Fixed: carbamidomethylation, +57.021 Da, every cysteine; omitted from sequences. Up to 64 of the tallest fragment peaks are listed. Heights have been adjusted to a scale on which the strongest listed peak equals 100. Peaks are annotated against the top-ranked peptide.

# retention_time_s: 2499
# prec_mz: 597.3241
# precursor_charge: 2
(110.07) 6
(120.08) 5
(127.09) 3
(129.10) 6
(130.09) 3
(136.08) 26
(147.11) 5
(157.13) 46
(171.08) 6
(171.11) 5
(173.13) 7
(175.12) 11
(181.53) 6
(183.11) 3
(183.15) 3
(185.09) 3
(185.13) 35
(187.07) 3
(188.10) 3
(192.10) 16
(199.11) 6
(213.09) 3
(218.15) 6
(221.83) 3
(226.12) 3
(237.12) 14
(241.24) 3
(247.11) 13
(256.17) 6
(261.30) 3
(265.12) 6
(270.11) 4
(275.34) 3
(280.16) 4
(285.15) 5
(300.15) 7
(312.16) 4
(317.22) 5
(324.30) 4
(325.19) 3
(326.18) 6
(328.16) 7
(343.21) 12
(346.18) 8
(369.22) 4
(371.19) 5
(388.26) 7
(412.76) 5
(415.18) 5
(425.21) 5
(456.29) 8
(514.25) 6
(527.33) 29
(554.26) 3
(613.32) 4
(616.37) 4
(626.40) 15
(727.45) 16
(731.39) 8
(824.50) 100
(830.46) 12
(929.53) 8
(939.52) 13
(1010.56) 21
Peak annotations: {"y1-H2O": 129.10, "y1-NH3": 130.09, "imm(Y)": 136.08, "y1": 147.11, "y2": 218.15, "a2": 237.12, "b2-H2O": 247.11, "b2": 265.12, "internal DIA": 300.15, "y3": 317.22, "b3-H2O": 346.18, "y4": 388.26, "y6": 616.37, "y7": 731.39, "y8": 830.46, "y9": 929.53}
Best candidate: YTVVDDIAVAK [very strong]
Mods: none
Theoretical neutral mass: 1192.6340 Da
Matched intensity: 22%
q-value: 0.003
Protein match: Alcohol dehydrogenase 1 (Adh1, P00329)
Position in protein: 150-160
Protein's organism: Mus musculus
Residues the ladder does not order: Y1-T2, D6-I7

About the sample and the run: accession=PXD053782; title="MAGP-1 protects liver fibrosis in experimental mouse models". The material is from Mus musculus. Sample details: material: liver extracellular matrix scaffold; genotype: wild type (Mfap2+/+ littermate); treatment: carbon tetrachloride (CCl4) injection; time: 8 weeks of CCl4; extract: decellularized insoluble matrix, in-solution digest. Enzyme used for proteolysis: trypsin. Acquisition details: instrument LTQ Orbitrap Elite, fragmentation HCD.